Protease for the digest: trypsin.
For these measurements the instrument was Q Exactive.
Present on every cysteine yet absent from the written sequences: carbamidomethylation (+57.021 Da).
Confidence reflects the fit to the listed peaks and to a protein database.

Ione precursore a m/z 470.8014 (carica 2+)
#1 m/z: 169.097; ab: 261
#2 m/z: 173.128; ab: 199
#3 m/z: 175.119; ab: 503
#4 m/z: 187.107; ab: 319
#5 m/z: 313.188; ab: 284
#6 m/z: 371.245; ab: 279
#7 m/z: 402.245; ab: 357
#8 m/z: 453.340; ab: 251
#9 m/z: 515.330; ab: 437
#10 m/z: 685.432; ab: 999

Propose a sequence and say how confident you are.
AALGIIVQR
Conf.: near certain

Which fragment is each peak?
ion	m/z
y1	175.119
b4	313.188
y3	402.245
y4	515.330
y6	685.432

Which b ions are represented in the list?
b4.

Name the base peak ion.
For m/z 685.432, the assignment is y6: the last 6 residues (GIIVQR), charge 1+.

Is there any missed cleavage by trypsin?
None present.

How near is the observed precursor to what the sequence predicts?
The m/z calculates to 470.8006, so the error is +1.8 ppm.